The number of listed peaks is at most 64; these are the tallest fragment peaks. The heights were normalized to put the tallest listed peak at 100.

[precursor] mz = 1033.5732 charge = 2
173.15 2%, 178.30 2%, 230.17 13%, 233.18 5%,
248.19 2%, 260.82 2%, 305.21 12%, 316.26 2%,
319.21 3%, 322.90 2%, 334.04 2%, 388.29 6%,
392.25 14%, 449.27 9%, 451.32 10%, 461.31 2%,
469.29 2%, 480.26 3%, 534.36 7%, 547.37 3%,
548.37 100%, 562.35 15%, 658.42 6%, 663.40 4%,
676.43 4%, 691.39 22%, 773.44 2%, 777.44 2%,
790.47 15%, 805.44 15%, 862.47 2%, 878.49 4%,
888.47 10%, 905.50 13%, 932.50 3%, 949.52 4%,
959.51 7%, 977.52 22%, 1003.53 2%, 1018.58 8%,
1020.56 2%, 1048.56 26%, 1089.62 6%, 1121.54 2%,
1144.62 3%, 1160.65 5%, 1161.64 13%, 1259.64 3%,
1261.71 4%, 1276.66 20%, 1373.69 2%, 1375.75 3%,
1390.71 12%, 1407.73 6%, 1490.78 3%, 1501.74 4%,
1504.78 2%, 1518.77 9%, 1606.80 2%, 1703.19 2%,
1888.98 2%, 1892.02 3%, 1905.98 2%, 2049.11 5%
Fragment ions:
| m/z | ion |
|---|---|
| 451.32 | y1+ +K[TMTpro] |
| 548.37 | y2+ +P |
| 676.43 | y3+ +Q |
| 790.47 | y4+ +N |
| 905.50 | y5+ +D |
| 1018.58 | y6+ +L |
| 1089.62 | y7+ +A |
| 1160.65 | y8+ +A |
| 1261.71 | y9+ +T |
| 1375.75 | y10+ +N |
| 1504.78 | y11+ +E |
| 392.25 | b1+ +[TMTpro]-S |
| 449.27 | b2+ +G |
| 562.35 | b3+ +L |
| 691.39 | b4+ +E |
| 805.44 | b5+ +N |
| 977.52 | b7+ +TA |
| 1048.56 | b8+ +A |
| 1161.64 | b9+ +L |
| 1276.66 | b10+ +D |
| 1390.71 | b11+ +N |
| 1518.77 | b12+ +Q |
| 658.42 | y3-H2O+ |
| 773.44 | y4-NH3+ |
| 888.47 | b6-H2O+ |
| 959.51 | b7-H2O+ |
| 1144.62 | b9-NH3+ |
| 1259.64 | b10-NH3+ |
| 1373.69 | b11-NH3+ |
| 1501.74 | b12-NH3+ |
| 534.36 | a3+ |
| 663.40 | a4+ |
| 777.44 | a5+ |
| 949.52 | a7+ |
| 1020.56 | a8+ |
| 1490.78 | a12+ |
| 305.21 | intact tag |
Proposed sequence: [TMTpro]-SGLENTAALDNQPK[TMTpro], very strong, 99%
Mods: a TMTpro tag on the N-terminus and a TMTpro tag on K14; Elemental formula: C76[13C]14H150N20[15N]4O30; Mass error: +0.9 ppm; Intensity explained: 83%; Backbone bonds with an ion: 13 of 13; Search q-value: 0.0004; From protein: Melanoma inhibitory activity protein 2 (Mia2, Q91ZV0); Residues: 892-905; Taxon: Mus musculus; Observed mass: 2065.132 Da; Order not shown by the fragments: none

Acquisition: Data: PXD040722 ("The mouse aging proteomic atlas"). Taxonomy: Mus musculus. Sample details: strain: C57BL/6J; genotype: wild type; mixed in run: ages 6, 15, 24 and 30 months. Digestion protease: trypsin. The instrument in this experiment was Orbitrap Fusion Lumos.